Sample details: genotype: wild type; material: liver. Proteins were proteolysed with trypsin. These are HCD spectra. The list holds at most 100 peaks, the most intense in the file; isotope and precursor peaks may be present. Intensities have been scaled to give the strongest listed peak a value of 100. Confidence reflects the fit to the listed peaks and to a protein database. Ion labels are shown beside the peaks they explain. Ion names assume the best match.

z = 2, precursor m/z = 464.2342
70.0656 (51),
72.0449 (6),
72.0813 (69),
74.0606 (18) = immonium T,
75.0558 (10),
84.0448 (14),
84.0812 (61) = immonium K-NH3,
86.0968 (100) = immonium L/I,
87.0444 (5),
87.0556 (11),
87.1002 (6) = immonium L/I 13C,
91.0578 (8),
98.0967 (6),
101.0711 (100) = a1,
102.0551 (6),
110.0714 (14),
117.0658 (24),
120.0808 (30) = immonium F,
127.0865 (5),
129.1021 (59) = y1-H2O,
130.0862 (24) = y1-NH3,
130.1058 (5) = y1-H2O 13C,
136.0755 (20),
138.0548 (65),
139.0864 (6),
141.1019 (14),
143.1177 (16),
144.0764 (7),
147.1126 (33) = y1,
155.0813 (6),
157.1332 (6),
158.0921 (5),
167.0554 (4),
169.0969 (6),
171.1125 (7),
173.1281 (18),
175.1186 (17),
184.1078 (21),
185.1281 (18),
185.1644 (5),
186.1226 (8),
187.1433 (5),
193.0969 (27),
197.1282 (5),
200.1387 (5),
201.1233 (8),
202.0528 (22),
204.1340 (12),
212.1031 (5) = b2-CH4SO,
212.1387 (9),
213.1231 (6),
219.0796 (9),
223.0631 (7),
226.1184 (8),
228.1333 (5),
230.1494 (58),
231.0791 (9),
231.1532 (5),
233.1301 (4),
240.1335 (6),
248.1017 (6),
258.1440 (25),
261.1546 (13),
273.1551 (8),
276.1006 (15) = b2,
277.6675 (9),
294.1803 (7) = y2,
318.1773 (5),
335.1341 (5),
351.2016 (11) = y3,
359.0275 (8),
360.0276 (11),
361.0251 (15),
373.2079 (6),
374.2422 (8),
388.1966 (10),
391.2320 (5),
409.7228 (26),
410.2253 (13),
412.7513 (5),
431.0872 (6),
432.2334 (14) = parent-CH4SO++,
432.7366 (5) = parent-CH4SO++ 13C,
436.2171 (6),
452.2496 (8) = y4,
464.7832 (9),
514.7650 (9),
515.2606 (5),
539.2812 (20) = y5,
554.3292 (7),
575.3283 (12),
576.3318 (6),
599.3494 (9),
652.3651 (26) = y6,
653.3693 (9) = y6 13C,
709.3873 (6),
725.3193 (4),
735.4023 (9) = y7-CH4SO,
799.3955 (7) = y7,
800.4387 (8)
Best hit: [Carbamidomethyl]-AM[Oxidation]LSTGFK
Confidence: moderate, 75%
Competing matches: none close
Measured neutral mass: 926.454 Da